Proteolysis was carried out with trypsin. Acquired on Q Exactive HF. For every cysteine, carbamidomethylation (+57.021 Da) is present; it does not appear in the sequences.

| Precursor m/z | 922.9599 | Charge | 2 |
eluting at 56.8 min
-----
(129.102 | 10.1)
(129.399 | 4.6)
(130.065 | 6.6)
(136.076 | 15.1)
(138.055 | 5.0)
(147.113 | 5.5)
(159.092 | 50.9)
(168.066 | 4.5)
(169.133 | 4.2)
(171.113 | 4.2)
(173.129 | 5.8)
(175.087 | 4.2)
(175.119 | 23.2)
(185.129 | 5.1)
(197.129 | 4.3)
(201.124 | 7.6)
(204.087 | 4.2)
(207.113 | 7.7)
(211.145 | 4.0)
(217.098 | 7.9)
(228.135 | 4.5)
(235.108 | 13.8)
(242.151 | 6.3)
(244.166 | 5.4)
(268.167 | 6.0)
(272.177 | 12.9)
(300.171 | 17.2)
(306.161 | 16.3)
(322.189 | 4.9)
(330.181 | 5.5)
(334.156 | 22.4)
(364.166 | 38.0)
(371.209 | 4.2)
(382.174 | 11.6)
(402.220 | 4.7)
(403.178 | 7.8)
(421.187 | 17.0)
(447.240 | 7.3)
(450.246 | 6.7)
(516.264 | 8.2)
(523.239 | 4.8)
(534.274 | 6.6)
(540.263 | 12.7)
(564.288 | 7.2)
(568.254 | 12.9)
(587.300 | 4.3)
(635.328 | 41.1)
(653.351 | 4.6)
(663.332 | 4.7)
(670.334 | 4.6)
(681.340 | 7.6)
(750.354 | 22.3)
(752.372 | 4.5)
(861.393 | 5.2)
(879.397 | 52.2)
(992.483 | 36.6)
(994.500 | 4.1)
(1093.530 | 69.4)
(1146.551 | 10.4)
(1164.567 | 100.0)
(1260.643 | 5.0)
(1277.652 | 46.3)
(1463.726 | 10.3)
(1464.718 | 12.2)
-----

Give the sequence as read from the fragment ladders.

For the precursor at m/z 922.9599 in charge state 2+, the neutral mass is 1843.905 Da.

y series, C-terminal end first, starting from the mass of water plus a proton (19.018):
y1 175.119: +156.101 = R
y2 322.189: +147.070 = F
y3 450.246: +128.057 = Q
y4 564.288: +114.042 = N
y5 635.328: +71.040 = A
y6 750.354: +115.026 = D
y7 879.397: +129.043 = E
y8 992.483: +113.086 = L/I
y9 1093.530: +101.047 = T
y10 1164.567: +71.037 = A
y11 1277.652: +113.085 = L/I
y12 1463.726: +186.074 = W
From: last y ion; to: whole peptide (MH+); difference: 381.19 = a gap of unknown composition

The b ladder begins at 1.007 (a proton) and is read from the N-terminus:
b2 235.108: +234.101 = a gap that may be A + Y, or F + S, or H + P (this step gives no order)
b3 382.174: +147.066 = F
b4 568.254: +186.080 = W
b5 681.340: +113.086 = L/I
b6 752.372: +71.032 = A

Reading, N- to C-terminus: [gap 234.101]FWLATLEDANQFR (unresolved stretches are given as masses). Each L may be isoleucine.

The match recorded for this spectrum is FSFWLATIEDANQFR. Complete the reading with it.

234.101 Da is FS, whose residues add up to 234.100.
Peptide mass: 1843.889 Da (calculated).

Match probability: 99%
Labelled peaks: 175.119: y1; 322.189: y2; 450.246: y3; 564.288: y4; 635.328: y5; 750.354: y6; 879.397: y7; 992.483: y8; 1093.530: y9; 1164.567: y10; 1277.652: y11; 1463.726: y12; 235.108: b2; 382.174: b3; 568.254: b4; 681.340: b5; 752.372: b6; 861.393: y7-H2O; 1146.551: y10-H2O; 217.098: b2-H2O; 364.166: b3-H2O; 663.332: b5-H2O; 207.113: a2; 540.263: a4; 185.129: int LA; 272.177: int WL-CO; 300.171: int WL; 306.161: int FW-CO; 334.156: int FW; 371.209: int WLA; 403.178: int SFW-H2O; 421.187: int SFW; 447.240: int FWL; 534.274: int SFWL; 159.092: W immonium; 1464.718: y12 M+1